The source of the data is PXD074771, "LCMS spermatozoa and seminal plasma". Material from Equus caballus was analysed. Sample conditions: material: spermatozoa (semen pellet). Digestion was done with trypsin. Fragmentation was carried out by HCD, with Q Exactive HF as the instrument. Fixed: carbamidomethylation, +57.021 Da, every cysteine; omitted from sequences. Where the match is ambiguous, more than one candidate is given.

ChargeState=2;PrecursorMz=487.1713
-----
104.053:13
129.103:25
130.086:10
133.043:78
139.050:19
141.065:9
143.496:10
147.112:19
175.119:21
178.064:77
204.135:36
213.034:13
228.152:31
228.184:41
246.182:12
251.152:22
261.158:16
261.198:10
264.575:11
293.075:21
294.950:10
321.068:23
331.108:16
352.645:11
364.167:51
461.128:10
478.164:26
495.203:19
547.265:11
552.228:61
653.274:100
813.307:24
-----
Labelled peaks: 104.053 imm. M, 129.103 y1-H2O, 130.086 y1-NH3, 133.043 a1, 147.112 y1, 204.135 y2, 293.075 a2, 321.068 b2, 364.167 y3, 461.128 b4-H2O, 478.164 precursor-H2O^2, 495.203 y4, 552.228 y5, 653.274 y6, 813.307 y7
Candidates, best first:
1. CCTGMCGK (confidence 99%)
Modified residues: only the fixed ones | Formula: C34H60N12O13S4 | Monoisotopic mass: 972.3286 Da | Error: -0.5 ppm | Explained intensity: 60% | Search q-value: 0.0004 | Observed mass: 972.328 Da